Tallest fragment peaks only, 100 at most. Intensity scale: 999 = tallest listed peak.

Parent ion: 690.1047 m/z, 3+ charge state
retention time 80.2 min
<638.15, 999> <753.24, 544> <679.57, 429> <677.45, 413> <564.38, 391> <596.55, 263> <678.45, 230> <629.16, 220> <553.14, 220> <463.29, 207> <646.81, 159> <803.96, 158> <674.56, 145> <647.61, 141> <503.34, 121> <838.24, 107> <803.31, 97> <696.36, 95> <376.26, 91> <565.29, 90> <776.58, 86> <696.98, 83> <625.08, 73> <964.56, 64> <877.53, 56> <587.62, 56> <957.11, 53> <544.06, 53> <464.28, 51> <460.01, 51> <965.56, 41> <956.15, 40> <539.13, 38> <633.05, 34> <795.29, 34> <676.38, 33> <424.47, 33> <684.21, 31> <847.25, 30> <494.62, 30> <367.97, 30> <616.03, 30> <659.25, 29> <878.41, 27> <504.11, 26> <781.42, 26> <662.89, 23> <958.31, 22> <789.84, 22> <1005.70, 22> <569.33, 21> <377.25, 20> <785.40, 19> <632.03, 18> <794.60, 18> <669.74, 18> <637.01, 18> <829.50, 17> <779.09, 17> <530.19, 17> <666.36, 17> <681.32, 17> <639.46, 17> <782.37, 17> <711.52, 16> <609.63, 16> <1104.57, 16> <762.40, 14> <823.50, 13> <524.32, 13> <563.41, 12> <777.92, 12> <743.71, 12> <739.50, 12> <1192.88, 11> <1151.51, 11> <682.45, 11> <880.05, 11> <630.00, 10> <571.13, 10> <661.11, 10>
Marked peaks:
mz,ion
376.26,y(1)
463.29,y(2)
564.38,y(3)
677.45,y(4)
776.58,y(5)
877.53,y(6)
964.56,y(7)
424.47,b(3)++
1005.70,b(5)
503.34,b(5)++
553.14,b(6)++
596.55,b(7)++
646.81,b(8)++
696.36,b(9)++
753.24,b(10)++
803.96,b(11)++
847.25,b(12)++
638.15,b(8)-H2O++
838.24,b(12)-H2O++
377.25,y(1) 13C
464.28,y(2) 13C
565.29,y(3) 13C
678.45,y(4) 13C
878.41,y(6) 13C
965.56,y(7) 13C
Sequence: [+229.1629]-K[+229.1629]FLASVSTVLTSK[+229.1629], probability 50% / [+229.1629]-K[+229.1629]FIASVSTVLTSK[+229.1629], probability 50%
Neutral mass: 2067.292 Da

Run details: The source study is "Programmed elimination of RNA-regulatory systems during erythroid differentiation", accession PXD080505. The study's record names Homo sapiens and Mus musculus. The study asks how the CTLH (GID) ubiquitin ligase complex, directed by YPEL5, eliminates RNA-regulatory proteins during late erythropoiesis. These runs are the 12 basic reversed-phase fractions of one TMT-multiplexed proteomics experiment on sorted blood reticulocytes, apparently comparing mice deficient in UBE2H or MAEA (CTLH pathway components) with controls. Sample conditions: material: sorted blood reticulocytes; method: TMT multiplexed, SPS-MS3 with FAIMS; fraction: BPRP fraction 07. Protein cleavage by trypsin. Fragmented using CID. The fragment scans are low resolution (about ±0.5 m/z).